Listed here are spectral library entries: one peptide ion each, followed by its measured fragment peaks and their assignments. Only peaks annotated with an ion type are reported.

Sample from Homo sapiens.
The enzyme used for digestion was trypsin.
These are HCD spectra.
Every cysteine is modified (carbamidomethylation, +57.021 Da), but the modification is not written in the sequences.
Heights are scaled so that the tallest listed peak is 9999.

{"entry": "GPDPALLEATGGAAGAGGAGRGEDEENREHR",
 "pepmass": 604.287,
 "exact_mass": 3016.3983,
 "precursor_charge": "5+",
 "peakList": [[155.082, 2639, "b_2"], [175.119, 1516, "y_1"], [270.109, 1567, "b_3"], [312.179, 8099, "y_2"], [551.283, 3078, "b_6"], [599.607, 5975, "y_17^3"], [646.964, 1451, "y_19^3"], [664.365, 2346, "b_7"], [665.972, 4140, "y_20^3"], [684.979, 9999, "y_21^3"], [718.660, 3642, "y_22^3"], [742.339, 1876, "y_12^2"], [793.418, 2030, "b_8"], [826.358, 2882, "y_15-NH3^2"]]}
Reliability: 99%

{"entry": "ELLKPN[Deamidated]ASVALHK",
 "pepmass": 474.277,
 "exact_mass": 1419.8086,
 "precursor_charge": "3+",
 "peakList": [[102.055, 732, "a_1"], [110.072, 5419, "Imm-H"], [129.102, 9999, "y_1-H2O"], [130.087, 1261, "y_1-NH3"], [147.113, 1317, "y_1"], [215.139, 2138, "a_2"], [225.123, 480, "b_2-H2O"], [258.145, 509, "int(ASV)"], [266.160, 1883, "y_2-H2O"], [284.124, 726, "int(PN[Deamidated]A)"], [284.171, 2164, "y_2"], [322.188, 1217, "int(ALH)"], [341.184, 674, "int(KPN[Deamidated])"], [397.254, 560, "y_3"], [412.219, 632, "y_8-NH3^2"], [468.292, 2096, "y_4"], [654.393, 947, "y_6"], [678.377, 735, "b_6-H2O"], [725.423, 559, "y_7"], [840.456, 766, "y_8"], [937.514, 924, "y_9"]]}
Reliability: 99%

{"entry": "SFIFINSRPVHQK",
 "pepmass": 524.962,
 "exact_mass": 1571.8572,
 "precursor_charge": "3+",
 "peakList": [[101.072, 366, "Imm-Q"], [110.072, 3266, "Imm-H"], [120.081, 2744, "Imm-F"], [129.103, 366, "y_1-H2O"], [147.113, 363, "y_1"], [207.113, 9999, "a_2"], [233.165, 1723, "int(FI-CO)"], [235.108, 3650, "b_2"], [261.161, 855, "int(FI)"], [275.172, 378, "y_2"], [412.231, 299, "y_3"], [483.270, 1040, "b_8^2"], [539.810, 3154, "y_9^2"], [604.831, 748, "y_10-NH3^2"], [608.351, 327, "b_5"], [613.345, 6581, "y_10^2"], [661.378, 1171, "y_11-NH3^2"], [669.887, 8808, "y_11^2"], [965.525, 676, "b_8"], [1078.612, 415, "y_9"]]}
Reliability: 99%

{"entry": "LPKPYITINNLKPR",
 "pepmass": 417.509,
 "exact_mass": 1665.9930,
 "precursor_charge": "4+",
 "peakList": [[136.077, 1616, "Imm-Y"], [187.146, 3857, "int(IT-CO)"], [215.141, 1156, "int(IT)"], [226.157, 5349, "int(PK)"], [233.131, 5310, "int(PY-CO)"], [261.126, 6194, "int(PY)"], [272.174, 5300, "y_2"], [371.226, 2323, "y_6^2"], [374.211, 1719, "int(PYI)"], [400.270, 2984, "y_3"], [427.769, 1682, "y_7^2"], [443.599, 2212, "y_11^3"], [475.260, 1085, "int(PYIT)"], [478.293, 4500, "y_8^2"], [513.357, 1418, "y_4"], [534.836, 3455, "y_9^2"], [571.371, 1199, "a_5"], [599.361, 2032, "b_5"], [616.368, 1470, "y_10^2"], [616.866, 1785, "y_10^2 13C"], [627.400, 2098, "y_5"], [656.385, 1234, "y_11-NH3^2"], [664.894, 9999, "y_11^2"], [724.418, 1296, "y_6-NH3"], [741.444, 6411, "y_6"], [854.530, 2325, "y_7"], [955.579, 5269, "y_8"], [1068.666, 3508, "y_9"]]}
Reliability: 99%

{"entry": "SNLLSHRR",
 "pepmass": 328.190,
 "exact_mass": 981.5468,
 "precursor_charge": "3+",
 "peakList": [[110.072, 986, "Imm-H"], [112.087, 1073, "Imm-R-NH3"], [174.088, 508, "a_2"], [175.119, 3467, "y_1"], [185.056, 1075, "b_2-NH3"], [202.083, 3087, "b_2"], [234.643, 640, "y_3^2"], [269.646, 979, "y_4-NH3^2"], [278.159, 5691, "y_4^2"], [322.515, 812, "precursor-NH3^3"], [334.701, 6244, "y_5^2"], [382.238, 412, "y_6-H2O^2"], [382.729, 613, "y_6-NH3^2"], [391.243, 9999, "y_6^2"], [439.752, 8337, "y_7-NH3^2"], [448.265, 4751, "y_7^2"], [538.285, 1209, "y_4-NH3"], [555.310, 509, "y_4"], [651.368, 506, "y_5-NH3"]]}
Reliability: 99%